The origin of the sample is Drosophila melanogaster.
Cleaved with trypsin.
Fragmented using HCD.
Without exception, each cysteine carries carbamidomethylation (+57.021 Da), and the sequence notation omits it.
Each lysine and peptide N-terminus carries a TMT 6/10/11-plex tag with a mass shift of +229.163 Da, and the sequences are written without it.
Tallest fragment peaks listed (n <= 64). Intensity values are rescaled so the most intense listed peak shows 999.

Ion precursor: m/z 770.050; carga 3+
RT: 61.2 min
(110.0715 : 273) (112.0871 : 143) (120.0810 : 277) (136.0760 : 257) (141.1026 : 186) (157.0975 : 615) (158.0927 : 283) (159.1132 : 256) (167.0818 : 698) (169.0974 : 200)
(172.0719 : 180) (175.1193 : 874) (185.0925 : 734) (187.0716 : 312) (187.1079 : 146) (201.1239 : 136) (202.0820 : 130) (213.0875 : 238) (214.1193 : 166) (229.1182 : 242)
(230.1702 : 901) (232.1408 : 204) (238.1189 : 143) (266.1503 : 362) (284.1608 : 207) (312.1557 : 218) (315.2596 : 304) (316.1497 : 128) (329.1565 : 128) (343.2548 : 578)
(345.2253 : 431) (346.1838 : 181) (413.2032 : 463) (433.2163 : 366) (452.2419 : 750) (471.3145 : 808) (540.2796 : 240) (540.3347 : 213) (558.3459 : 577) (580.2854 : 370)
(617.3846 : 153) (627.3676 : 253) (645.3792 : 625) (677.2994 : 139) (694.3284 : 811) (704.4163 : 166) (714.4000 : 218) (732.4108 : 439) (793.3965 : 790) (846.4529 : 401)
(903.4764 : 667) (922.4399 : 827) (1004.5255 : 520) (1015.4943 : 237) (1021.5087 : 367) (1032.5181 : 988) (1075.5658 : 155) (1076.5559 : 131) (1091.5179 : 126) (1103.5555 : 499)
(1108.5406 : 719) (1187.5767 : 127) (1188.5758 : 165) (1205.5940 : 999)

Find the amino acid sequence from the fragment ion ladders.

The precursor, m/z 770.050 with charge state 3+, has neutral mass 2307.128 Da.

y ions in order from the C-terminus, measured from water plus a proton (19.018):
y1 175.1193: +156.1015 = R
y2 232.1408: +57.0215 = G
y3 346.1838: +114.0430 = N
y4 433.2163: +87.0325 = S
y5 580.2854: +147.0691 = F
y6 694.3284: +114.0430 = N
y7 793.3965: +99.0681 = V
y8 922.4399: +129.0434 = E
y9 1021.5087: +99.0688 = V
y10 1108.5406: +87.0319 = S
y11 1205.5940: +97.0534 = P
From the final y ion to the full peptide (MH+): 1102.54 = a gap of unknown composition

b ladder, starting at 1.007 for a proton, read from the N-terminus:
b1 343.2548: +342.2475 = L/I with the terminal +229.16
b2 471.3145: +128.0597 = Q
b3 558.3459: +87.0314 = S
b4 645.3792: +87.0333 = S
b5 732.4108: +87.0316 = S
b6 846.4529: +114.0421 = N
b7 903.4764: +57.0235 = G
b8 1032.5181: +129.0417 = E
b9 1103.5555: +71.0374 = A

This spectrum was matched to IQSSSNGEAPSVEVNFSNGR, which has a computed mass of 2307.129 Da. Caveat: nothing in these steps tells L from I.

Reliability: almost certain
Labelled peaks:
112.0871 immonium R-NH3
120.0810 immonium F
141.1026 internal-AP-CO
157.0975 internal-PS-CO
158.0927 y1-NH3
159.1132 internal-SV-CO
167.0818 internal-PS-H2O
169.0974 internal-AP
172.0719 internal-NG
175.1193 y1
185.0925 internal-PS
187.0716 internal-GE
187.1079 internal-SV
201.1239 internal-VE-CO
202.0820 internal-SN
214.1193 internal-VN
229.1182 internal-VE
230.1702 intact tag
232.1408 y2
266.1503 internal-PSV-H2O
284.1608 internal-PSV
315.2596 a1
316.1497 internal-SVE
329.1565 y3-NH3
343.2548 b1
346.1838 y3
413.2032 internal-PSVE
433.2163 y4
471.3145 b2
540.3347 b3-H2O
558.3459 b3
580.2854 y5
617.3846 a4
627.3676 b4-H2O
645.3792 b4
677.2994 y6-NH3
694.3284 y6
704.4163 a5
714.4000 b5-H2O
732.4108 b5
793.3965 y7
846.4529 b6
903.4764 b7
922.4399 y8
1004.5255 a8
1015.4943 b8-NH3
1021.5087 y9
1032.5181 b8
1075.5658 a9
1091.5179 y10-NH3
1103.5555 b9
1108.5406 y10
1187.5767 y11-H2O
1188.5758 y11-NH3
1205.5940 y11